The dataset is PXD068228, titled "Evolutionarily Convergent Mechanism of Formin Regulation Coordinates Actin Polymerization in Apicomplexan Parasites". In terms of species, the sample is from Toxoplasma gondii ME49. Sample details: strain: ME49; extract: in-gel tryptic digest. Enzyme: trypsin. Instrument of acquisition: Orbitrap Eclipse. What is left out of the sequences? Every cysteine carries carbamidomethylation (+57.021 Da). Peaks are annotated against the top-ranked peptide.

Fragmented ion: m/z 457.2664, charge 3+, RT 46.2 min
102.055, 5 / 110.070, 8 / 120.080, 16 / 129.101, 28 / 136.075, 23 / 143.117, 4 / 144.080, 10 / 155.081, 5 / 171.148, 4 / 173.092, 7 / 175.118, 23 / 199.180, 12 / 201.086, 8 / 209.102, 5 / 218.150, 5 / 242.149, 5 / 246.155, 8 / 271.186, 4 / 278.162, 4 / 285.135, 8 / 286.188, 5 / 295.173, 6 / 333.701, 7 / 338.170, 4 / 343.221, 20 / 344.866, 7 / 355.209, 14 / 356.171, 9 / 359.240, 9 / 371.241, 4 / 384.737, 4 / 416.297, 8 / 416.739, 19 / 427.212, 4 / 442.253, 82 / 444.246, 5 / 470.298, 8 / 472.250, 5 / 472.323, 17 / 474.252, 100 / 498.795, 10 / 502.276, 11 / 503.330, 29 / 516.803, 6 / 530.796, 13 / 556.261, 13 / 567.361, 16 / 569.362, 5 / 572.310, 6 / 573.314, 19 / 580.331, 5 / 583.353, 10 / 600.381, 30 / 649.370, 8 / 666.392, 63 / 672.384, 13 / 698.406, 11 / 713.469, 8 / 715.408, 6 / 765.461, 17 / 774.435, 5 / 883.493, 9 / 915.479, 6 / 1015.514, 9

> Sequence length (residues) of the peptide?
12 residues.

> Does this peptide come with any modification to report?
No, there is none to report.

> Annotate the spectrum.
218.150 = y2 | 355.209 = y3 | 502.276 = y4 | 573.314 = y5 | 672.384 = y6 | 1015.514 = y9 | 572.310 = y10 2+ | 470.298 = b4 | 569.362 = b5 | 698.406 = b6 | 129.101 = y1-H2O | 199.180 = a2 | 102.055 = E immonium | 110.070 = H immonium | 120.080 = F immonium

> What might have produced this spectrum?
LLKDVEVAFHAK
Match confidence: 0.99

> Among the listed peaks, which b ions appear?
b4, b5 and b6.

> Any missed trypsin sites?
Yes: after K3 (1 in all).

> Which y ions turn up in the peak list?
y2, y3, y4, y5, y6, y9 and y10.